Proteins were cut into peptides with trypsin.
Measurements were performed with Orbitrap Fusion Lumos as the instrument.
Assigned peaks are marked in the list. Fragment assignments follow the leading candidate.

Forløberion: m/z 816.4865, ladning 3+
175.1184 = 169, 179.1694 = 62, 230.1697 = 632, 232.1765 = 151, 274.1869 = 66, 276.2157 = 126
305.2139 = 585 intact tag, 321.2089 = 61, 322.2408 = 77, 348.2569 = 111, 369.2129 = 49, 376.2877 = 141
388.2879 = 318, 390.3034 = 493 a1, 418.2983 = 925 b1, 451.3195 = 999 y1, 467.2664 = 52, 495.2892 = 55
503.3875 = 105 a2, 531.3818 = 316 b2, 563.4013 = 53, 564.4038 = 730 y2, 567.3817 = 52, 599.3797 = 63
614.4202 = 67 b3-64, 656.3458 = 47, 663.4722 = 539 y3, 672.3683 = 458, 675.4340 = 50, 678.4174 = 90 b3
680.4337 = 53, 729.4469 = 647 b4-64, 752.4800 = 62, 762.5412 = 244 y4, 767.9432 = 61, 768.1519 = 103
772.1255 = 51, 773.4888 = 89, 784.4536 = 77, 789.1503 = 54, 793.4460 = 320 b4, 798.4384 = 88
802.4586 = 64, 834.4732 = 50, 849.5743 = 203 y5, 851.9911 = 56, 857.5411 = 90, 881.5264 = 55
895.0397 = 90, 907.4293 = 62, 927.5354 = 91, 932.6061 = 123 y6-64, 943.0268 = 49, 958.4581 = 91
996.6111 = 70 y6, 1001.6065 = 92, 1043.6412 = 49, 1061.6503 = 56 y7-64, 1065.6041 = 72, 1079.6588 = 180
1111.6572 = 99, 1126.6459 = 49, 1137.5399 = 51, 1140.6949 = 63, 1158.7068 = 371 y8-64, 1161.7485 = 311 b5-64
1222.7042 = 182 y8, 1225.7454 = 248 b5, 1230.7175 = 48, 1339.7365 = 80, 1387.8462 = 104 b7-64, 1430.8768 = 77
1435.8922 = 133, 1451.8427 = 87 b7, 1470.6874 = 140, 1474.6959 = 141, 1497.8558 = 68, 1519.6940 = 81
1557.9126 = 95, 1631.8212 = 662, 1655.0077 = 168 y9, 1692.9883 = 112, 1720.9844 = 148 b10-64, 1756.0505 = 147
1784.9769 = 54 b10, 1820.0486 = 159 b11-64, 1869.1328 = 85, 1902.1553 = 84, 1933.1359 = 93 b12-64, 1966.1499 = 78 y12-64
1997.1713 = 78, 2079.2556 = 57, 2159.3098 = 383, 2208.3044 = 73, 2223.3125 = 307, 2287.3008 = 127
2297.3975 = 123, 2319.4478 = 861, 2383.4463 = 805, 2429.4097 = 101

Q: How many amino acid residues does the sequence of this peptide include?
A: It contains 13 residues.

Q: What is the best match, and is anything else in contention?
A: (+304.21)-ILM(+15.99)DK(+304.21)PEM(+15.99)SVVLK(+304.21)
Conf.: 99%
Other possibilities: none

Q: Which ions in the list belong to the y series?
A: y1, y2, y3, y4, y5, y6, y8 and y9.

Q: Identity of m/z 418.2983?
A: m/z 418.2983, ion b1, the first residue (I), charge 1+.